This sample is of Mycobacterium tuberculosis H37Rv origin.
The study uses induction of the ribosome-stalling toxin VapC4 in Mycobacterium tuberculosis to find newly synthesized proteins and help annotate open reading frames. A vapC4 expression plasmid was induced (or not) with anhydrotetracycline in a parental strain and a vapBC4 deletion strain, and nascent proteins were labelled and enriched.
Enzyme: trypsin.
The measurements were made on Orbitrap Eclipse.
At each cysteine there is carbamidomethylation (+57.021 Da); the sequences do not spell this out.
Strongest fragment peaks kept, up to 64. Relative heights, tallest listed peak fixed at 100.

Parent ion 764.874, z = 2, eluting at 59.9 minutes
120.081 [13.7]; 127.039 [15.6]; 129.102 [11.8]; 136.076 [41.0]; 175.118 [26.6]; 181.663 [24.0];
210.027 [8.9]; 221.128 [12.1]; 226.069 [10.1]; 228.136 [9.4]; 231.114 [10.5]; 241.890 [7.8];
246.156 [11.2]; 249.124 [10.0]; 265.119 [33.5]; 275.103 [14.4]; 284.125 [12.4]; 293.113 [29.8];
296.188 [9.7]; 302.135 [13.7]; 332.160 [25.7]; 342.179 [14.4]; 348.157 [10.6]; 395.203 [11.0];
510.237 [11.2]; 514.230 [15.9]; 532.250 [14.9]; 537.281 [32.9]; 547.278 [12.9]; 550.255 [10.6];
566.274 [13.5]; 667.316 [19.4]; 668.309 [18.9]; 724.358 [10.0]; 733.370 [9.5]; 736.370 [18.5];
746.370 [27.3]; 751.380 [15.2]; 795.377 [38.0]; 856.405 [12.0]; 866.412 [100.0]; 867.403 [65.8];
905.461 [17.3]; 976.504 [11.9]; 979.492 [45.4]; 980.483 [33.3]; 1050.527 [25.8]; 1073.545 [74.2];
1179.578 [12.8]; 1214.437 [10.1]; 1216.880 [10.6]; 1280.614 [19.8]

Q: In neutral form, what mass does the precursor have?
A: Result 1527.733 Da; calc: (m/z − 1.00728) × 2.

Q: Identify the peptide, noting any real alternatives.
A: {"FTTEAIAQTGNGYR": 0.99}

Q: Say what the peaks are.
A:
- y8, 866.412
- y9, 979.492
- immonium Y, 136.076
- y7, 795.377
- y1, 175.118
- y10, 1050.527
- b3-H2O, 332.160
- y12, 1280.614
- y6, 667.316
- b5-H2O, 532.250
- immonium F, 120.081
- TEA internal, 302.135
- y5, 566.274
- y11, 1179.578
- TEA-H2O internal, 284.125
- a2, 221.128
- y3, 395.203
- b5, 550.255
- b2-H2O, 231.114
- b2, 249.124